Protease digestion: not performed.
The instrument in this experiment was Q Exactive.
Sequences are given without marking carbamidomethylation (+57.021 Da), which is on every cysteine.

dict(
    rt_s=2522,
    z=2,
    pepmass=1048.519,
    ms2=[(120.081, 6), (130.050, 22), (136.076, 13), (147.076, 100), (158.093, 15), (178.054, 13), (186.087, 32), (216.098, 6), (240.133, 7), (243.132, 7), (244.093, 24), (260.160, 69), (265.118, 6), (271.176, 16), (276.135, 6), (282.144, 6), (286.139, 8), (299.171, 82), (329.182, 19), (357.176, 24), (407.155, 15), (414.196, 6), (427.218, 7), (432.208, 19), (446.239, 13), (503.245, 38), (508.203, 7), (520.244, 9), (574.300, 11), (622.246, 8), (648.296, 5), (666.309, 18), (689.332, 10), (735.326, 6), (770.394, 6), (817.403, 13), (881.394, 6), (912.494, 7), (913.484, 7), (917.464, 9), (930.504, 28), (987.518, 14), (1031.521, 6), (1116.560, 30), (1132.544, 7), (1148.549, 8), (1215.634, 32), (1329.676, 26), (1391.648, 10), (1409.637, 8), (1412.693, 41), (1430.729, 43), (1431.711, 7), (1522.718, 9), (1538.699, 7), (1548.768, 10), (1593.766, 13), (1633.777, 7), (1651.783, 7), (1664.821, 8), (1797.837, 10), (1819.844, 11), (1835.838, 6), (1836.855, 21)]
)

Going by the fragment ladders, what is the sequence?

Precursor (2+) at m/z 1048.519: neutral mass 2095.023 Da.

Starting from water plus a proton (19.018), the y series reads from the C-terminus:
y1 147.076: +128.058 = Q
y2 260.160: +113.084 = L/I
y4 432.208: +172.048 = a gap consistent with D + G
y5 503.245: +71.037 = A
y6 666.309: +163.064 = Y
y8 881.394: +215.085 = a gap consistent with N + T, or Q + S
y 1522.718: +641.324 = residues left unassigned
y 1797.837: +275.119 = a gap consistent with F + Q, or K + M(+15.99)
Remaining mass between the last y ion and MH+: 298.19 = residues left unassigned

b-ion series, N-terminus onward, starting at 1.007 (a proton):
b2 186.087: +185.080 = a gap consistent with A + N, or G + Q
b3 299.171: +113.084 = L/I
b4 446.239: +147.068 = F
b5 574.300: +128.061 = Q
b6 689.332: +115.032 = D
b8 930.504: +241.172 = a gap consistent with K + L/I
b9 987.518: +57.014 = G
b10 1116.560: +129.042 = E
b11 1215.634: +99.074 = V
b12 1329.676: +114.042 = N
b13 1430.729: +101.053 = T
b15 1664.821: +234.092 = a gap consistent with A + Y, or F + S, or H + P
b17 1836.855: +172.034 = a gap consistent with D + G
(MH+ - H2O) less the final b ion: 241.17 = a gap consistent with K + L/I

Partial sequence: <gap 185.080>LFQD<gap 241.172>GEVNTYA<gap 172.034>LQ. Each L may be isoleucine.

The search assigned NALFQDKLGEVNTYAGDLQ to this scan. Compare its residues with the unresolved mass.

185.080 = NA (calculated 185.080)
241.172 = KL (calculated 241.179)
172.034 = GD (calculated 172.048)
Calculated mass 2095.022 Da; observed 2095.023 Da.

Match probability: 99%
Identified fragments:
120.08,imm. F
130.05,y1-NH3
136.08,imm. Y
147.08,y1
158.09,a2
186.09,b2
216.10,internal-NT
243.13,y2-NH3
244.09,internal-QD
260.16,y2
265.12,internal-TY
271.18,a3
276.14,internal-FQ
282.14,b3-NH3
286.14,internal-GEV
299.17,b3
357.18,y3-H2O
407.16,internal-YAGD
414.20,y4-H2O
432.21,y4
446.24,b4
503.25,y5
574.30,b5
648.30,y6-H2O
666.31,y6
689.33,b6
881.39,y8
912.49,b8-H2O
913.48,b8-NH3
930.50,b8
987.52,b9
1116.56,b10
1215.63,b11
1329.68,b12
1430.73,b13
1522.72,y14
1593.77,b14
1633.78,y15-NH3
1664.82,b15
1797.84,y16
1819.84,b17-NH3
1836.86,b17